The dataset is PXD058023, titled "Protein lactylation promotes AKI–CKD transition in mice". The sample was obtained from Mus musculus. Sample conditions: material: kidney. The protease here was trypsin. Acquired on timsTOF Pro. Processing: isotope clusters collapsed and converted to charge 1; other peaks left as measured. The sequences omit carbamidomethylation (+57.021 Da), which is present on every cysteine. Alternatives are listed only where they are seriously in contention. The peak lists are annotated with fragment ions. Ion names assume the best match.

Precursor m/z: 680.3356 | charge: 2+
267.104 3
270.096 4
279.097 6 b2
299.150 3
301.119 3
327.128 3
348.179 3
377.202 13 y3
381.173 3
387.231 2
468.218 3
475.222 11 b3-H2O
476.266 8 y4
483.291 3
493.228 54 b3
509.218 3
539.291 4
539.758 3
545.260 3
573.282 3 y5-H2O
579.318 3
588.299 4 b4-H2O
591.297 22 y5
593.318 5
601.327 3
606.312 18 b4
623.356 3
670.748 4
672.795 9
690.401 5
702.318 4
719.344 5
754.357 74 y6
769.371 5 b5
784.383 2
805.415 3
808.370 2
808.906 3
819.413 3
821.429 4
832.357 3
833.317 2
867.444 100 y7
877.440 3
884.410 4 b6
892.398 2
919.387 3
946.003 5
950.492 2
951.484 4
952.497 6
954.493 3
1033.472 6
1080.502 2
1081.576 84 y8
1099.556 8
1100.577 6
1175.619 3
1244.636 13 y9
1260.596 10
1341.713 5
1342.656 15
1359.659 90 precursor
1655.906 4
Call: DYK[hydroxyisobutyryl]LYDVETK, 90%
Chemical formula: C62H94N12O22; Theoretical neutral mass: 1358.6606 Da; Precursor error: -2.9 ppm; Explained intensity: 73%; Cleavages seen: 7 of 9; Neutral mass: 1358.657 Da; Order not fixed by the main ion series: E8-K10